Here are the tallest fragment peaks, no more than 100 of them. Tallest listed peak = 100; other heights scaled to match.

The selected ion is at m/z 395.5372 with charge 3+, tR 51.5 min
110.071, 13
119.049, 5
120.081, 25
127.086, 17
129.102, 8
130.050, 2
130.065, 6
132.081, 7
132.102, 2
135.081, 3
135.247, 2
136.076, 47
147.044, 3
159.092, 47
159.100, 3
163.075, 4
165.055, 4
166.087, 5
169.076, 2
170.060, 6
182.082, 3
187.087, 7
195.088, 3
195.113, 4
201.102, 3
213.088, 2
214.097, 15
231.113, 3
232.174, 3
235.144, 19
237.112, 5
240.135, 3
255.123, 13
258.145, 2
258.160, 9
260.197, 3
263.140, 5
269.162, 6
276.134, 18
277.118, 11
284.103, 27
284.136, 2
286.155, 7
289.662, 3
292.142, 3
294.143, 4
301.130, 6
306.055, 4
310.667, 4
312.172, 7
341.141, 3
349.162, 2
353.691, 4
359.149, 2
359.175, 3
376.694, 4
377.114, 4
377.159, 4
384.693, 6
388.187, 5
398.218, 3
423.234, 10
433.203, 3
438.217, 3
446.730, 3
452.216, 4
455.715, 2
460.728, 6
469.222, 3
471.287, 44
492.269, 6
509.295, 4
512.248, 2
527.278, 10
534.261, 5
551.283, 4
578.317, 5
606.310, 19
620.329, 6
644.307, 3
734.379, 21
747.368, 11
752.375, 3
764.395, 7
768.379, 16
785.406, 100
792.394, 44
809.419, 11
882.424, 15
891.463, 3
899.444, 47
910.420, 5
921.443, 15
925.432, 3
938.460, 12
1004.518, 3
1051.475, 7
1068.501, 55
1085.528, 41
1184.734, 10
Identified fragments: 166.09 is y1 +F; 294.14 is y2 +Q; 785.41 is y6; 899.44 is y7 +N; 1085.53 is y8 +W; 286.16 is b2 +VW; 891.46 is b7; 276.13 is y2-H2O; 277.12 is y2-NH3; 768.38 is y6-NH3; 384.69 is y6-NH3++; 882.42 is y7-NH3; 1068.50 is y8-NH3; 534.26 is y8-H2O++; 258.16 is a2; 492.27 is PRTH internal; 620.33 is PRTHQ internal; 110.07 is Imm-H; 120.08 is Imm-F; 159.09 is Imm-W
Leading candidate: VWNPRTHQF (98%)
Modified residues: none
Chemical formula: C55H77N17O13
Intensity explained: 43%
Bond coverage: 5 of 8
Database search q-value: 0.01
Source protein: Sodium/potassium-transporting ATPase subunit beta-2 (ATP1B2, P14415)
Protein's organism: Homo sapiens
Residues whose order the peaks leave open: P4-H7

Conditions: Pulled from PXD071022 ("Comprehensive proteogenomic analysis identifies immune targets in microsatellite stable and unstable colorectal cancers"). Sample: Homo sapiens. Conditions of this sample: material: primary tumor tissue (large intestine); clinical group: colorectal adenocarcinoma; extract: HLA class I peptides (W6/32 immunoprecipitation). Note that the peptides were measured with no protease digestion. For these measurements the instrument was Orbitrap Ascend.